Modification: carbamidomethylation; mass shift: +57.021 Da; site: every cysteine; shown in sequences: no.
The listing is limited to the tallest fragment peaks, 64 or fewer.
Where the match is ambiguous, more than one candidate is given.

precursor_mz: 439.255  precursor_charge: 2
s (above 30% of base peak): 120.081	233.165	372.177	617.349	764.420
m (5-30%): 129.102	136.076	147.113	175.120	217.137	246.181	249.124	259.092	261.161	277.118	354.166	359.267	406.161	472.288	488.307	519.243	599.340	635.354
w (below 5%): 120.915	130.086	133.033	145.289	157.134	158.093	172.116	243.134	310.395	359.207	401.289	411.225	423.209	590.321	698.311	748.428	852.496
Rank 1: LFEELVK 99%
PTMs: none | Elemental formula: C42H68N8O12 | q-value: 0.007 | From protein: Nucleolar protein dao-5-like (LOC113499206, A0A7E5W430) | Protein positions: 220-226 | Precursor neutral mass: 876.495 Da | Order not shown by the fragments: none
Fragment annotation:
  764.420 y6
  617.349 y5
  233.165 a2
  120.081 immonium F
  372.177 int. EEL
  406.161 int. FEE
  259.092 int. EE
  246.181 y2
  519.243 b4
  147.113 y1
  277.118 int. FE
  488.307 y4
  129.102 y1-H2O
  354.166 int. EEL-H2O
  359.267 y3
  599.340 y5-H2O
  249.124 int. FE-CO
  261.161 b2
  130.086 y1-NH3
  243.134 int. EL

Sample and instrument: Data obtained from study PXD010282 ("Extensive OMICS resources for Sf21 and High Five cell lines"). Species listed for the study: Spodoptera frugiperda and Trichoplusia ni. Conditions of this sample: strain: High Five; material: cells; extract: tryptic peptides, high pH reversed-phase prefractionated; method: MaxQuant Andromeda peak list, HCD FTMS. Proteins were subjected to digestion with trypsin. Multiply charged fragments may be listed at their singly charged m/z, since the data were charge-deconvoluted.